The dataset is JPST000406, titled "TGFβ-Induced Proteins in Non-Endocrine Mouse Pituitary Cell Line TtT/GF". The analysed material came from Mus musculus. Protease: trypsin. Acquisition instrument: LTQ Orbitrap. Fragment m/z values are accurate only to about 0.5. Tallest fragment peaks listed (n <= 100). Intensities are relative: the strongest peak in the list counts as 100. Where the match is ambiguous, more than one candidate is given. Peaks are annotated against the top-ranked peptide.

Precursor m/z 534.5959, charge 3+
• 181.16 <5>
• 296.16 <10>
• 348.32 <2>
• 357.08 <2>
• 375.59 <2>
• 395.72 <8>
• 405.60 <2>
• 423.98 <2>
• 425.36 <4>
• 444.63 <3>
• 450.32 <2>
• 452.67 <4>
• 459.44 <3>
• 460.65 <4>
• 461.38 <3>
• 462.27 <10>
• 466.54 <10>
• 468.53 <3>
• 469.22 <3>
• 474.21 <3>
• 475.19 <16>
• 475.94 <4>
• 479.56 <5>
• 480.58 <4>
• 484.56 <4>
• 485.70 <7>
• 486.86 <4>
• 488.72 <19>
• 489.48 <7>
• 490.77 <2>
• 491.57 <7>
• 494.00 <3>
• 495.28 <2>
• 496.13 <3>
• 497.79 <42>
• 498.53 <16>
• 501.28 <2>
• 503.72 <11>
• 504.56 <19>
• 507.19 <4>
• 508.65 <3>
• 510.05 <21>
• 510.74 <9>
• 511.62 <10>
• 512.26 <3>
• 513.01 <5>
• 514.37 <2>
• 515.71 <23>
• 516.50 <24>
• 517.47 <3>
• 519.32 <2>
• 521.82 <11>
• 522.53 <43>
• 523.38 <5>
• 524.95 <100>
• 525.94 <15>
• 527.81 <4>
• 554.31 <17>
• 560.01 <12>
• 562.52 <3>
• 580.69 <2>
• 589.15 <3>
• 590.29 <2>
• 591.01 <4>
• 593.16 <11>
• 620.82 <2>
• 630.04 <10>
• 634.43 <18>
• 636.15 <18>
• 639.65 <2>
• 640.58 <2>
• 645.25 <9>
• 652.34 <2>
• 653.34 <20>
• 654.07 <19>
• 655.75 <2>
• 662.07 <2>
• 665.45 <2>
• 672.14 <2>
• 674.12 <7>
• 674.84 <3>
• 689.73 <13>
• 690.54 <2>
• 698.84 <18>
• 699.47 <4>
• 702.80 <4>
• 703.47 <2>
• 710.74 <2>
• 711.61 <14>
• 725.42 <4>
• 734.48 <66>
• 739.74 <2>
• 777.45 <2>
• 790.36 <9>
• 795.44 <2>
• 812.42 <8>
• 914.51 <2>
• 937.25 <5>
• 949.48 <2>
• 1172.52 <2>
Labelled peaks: 181.16: y1 +R(+6), 296.16: y2 +D, 425.36: y3 +E, 554.31: y4 +E, 653.34: y5 +V, 790.36: y6 +H, 395.72: y6 2+, 591.01: y9 2+ +GWF, 634.43: y10 2+ +S, 698.84: y11 2+ +E, 734.48: y12 2+ +A, 665.45: b6, 812.42: b7 +F, 949.48: b8 +H, 475.19: b8 2+, 524.95: b9 2+ +V, 654.07: b11 2+ +EE, 711.61: b12 2+ +D, 462.27: b5-NH3, 515.71: b9-H2O 2+, 466.54: y11 3+ or b8-H2O 2+, 645.25: b11-NH3 2+ or b11-H2O 2+
Peptide candidates: {"K(+6)AESGWFHVEEDR(+6)": "99%"}
Modifications: a heavy SILAC label on K1 and a heavy SILAC label on R13; Elemental formula: C58[13C]12H100N20O23; Calculated monoisotopic mass: 1600.7673 Da; Intensity explained: 44%; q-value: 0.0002; Protein match: 17S U2 SnRNP complex component HTATSF1 (Htatsf1, Q8BGC0); Taxon: Mus musculus; Observed mass: 1600.766 Da; Residues whose order the peaks leave open: G5-W6